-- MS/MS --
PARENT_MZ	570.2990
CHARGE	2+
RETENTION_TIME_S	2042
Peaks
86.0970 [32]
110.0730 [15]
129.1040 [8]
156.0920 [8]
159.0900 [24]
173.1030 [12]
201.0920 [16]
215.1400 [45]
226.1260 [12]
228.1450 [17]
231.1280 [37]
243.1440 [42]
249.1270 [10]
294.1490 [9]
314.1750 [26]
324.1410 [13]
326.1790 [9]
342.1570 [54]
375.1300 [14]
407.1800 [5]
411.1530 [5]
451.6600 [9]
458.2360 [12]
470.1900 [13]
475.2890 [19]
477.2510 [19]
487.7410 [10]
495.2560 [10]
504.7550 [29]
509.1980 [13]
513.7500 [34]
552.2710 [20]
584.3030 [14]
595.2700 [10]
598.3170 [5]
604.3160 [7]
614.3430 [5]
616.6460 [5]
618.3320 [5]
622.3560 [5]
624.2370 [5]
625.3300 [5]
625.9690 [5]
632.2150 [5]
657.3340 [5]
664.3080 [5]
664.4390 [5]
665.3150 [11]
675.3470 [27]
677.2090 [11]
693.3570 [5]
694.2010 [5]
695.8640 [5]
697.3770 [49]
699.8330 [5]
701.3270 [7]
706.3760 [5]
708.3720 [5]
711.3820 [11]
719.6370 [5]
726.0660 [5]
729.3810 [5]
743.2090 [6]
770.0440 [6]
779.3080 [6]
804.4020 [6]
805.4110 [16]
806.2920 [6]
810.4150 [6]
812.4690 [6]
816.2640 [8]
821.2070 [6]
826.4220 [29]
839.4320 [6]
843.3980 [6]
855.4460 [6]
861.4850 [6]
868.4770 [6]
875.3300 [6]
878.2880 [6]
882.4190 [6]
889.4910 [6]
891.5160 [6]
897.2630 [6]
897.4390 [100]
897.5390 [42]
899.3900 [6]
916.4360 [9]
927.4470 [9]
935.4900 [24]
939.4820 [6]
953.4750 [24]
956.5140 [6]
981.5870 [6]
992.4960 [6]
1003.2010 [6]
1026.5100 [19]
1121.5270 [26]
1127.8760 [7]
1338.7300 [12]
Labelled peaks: 86.0970 is immonium L/I | 110.0730 is immonium H | 159.0900 is immonium W | 215.1400 is a2 | 314.1750 is b3 | 342.1570 is y2 | 504.7550 is y8-18(2+) | 513.7500 is y8(2+) | 584.3030 is y4 | 697.3770 is y5 | 826.4220 is y6 | 935.4900 is b8 | 1026.5100 is y8
Proposed sequence: IEAELNKHW
Certainty: 99%
Runners-up: none
Formula: C52H78N14O15
Monoisotopic mass: 1138.5771 Da
Error: +5.6 ppm
Protein match: Nucleoporin NUP188 (NUP188, Q5SRE5)
Neutral mass: 1138.583 Da

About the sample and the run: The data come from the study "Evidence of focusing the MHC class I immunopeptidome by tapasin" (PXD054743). The sample comes from Homo sapiens. Experimental condition: strain: LCL 721.220; material: B-lymphoblast cell line; genotype: HLA-B*44:05 with tapasin; extract: MHC class I immunoaffinity purified peptides, acid eluted; fraction: 4. Take into account that no protease digestion was applied to these peptides. The instrument in this experiment was TripleTOF 5600.